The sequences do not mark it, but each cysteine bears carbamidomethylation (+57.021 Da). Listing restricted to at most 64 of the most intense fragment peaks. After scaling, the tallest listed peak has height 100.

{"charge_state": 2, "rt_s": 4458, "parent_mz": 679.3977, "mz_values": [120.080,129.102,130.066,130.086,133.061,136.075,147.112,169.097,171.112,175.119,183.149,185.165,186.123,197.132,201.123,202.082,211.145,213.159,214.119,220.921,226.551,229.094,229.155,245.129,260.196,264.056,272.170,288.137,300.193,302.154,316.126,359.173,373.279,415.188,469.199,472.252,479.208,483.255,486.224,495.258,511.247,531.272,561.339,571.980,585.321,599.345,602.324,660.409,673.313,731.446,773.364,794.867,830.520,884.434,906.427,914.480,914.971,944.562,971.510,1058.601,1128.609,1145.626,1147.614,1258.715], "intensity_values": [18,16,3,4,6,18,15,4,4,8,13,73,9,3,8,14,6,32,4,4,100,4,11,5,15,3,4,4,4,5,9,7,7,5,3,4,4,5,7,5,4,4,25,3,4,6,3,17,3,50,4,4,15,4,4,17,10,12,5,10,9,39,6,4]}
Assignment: VLSNNVAVGMILK, confident
Modifications: none
Molecular formula: C60H108N16O17S
Theoretical neutral mass: 1356.7799 Da
Precursor error: +0.7 ppm
Explained intensity: 57%
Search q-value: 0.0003
Source protein: ABC transporter substrate-binding protein (CBS1_06745, A0ABX5QSM1)
Position in protein: 229-241
Organism: Fervidobacterium changbaicum
Measured neutral mass: 1356.781 Da
Identified fragments: y1 = 147.112, y2 = 260.196, y3 = 373.279, y5 = 561.339, y6 = 660.409, y7 = 731.446, y8 = 830.520, y9 = 944.562, y10 = 1058.601, y11 = 1145.626, y12 = 1258.715, b2 = 213.159, b3 = 300.193, y1-H2O = 129.102, y1-NH3 = 130.086, y11-NH3 = 1128.609, b5-NH3 = 511.247, a2 = 185.165, VA internal = 171.112, NV-CO internal = 186.123, LS internal = 201.123, SN internal = 202.082, NV internal = 214.119, NN internal = 229.094, VGM internal = 288.137, GMI internal = 302.154, SNN internal = 316.126, AVGM internal = 359.173

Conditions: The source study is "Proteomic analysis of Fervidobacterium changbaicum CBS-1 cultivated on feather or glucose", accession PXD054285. The sample was taken from Fervidobacterium changbaicum. Sample details: strain: CBS-1; genome: CP026721. Digestion: trypsin. The data come from Orbitrap Exploris 480.